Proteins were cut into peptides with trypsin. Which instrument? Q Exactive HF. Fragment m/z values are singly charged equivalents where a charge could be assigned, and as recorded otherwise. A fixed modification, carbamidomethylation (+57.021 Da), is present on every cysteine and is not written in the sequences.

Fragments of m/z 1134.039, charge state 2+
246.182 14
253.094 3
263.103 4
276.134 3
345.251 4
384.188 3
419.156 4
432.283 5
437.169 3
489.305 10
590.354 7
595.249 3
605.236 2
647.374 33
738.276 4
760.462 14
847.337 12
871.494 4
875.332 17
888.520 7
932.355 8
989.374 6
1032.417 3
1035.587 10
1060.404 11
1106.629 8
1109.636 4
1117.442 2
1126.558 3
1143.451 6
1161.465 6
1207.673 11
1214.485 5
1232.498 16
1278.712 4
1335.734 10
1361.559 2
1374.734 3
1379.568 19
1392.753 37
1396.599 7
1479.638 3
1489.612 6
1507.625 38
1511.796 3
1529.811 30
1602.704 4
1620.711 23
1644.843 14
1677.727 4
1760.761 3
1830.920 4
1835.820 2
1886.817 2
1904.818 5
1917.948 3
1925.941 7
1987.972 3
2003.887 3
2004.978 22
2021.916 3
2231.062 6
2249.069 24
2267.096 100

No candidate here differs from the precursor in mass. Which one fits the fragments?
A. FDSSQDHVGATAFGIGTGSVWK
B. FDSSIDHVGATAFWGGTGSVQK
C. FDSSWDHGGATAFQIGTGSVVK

Choice C (FDSSWDHGGATAFQIGTGSVVK). Count of matched b and y ions: 6 for A, 5 for B and 34 for C.

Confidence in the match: very high, 99%
Fragment annotation: 246.182 y_2 | 253.094 internal DH | 263.103 b_2 | 276.134 internal FQ | 345.251 y_3 | 419.156 b_4-H2O | 432.283 y_4 | 437.169 b_4 | 489.305 y_5 | 590.354 y_6 | 605.236 b_5-H2O | 647.374 y_7 | 738.276 b_6 | 760.462 y_8 | 847.337 a_7 | 871.494 y_9-NH3 | 875.332 b_7 | 888.520 y_9 | 932.355 b_8 | 989.374 b_9 | 1032.417 a_10 | 1035.587 y_10 | 1060.404 b_10 | 1106.629 y_11 | 1143.451 b_11-H2O | 1161.465 b_11 | 1207.673 y_12 | 1214.485 b_12-H2O | 1232.498 b_12 | 1278.712 y_13 | 1335.734 y_14 | 1361.559 b_13-H2O | 1374.734 y_15-H2O | 1379.568 b_13 | 1392.753 y_15 | 1479.638 a_14 | 1489.612 b_14-H2O | 1507.625 b_14 | 1511.796 y_16-H2O | 1529.811 y_16 | 1602.704 b_15-H2O | 1620.711 b_15 | 1644.843 y_17 | 1677.727 b_16 | 1760.761 b_17-H2O | 1830.920 y_18 | 1835.820 b_18 | 1904.818 b_19-H2O | 1917.948 y_19 | 1987.972 y_20-NH3 | 2003.887 b_20-H2O | 2004.978 y_20 | 2021.916 b_20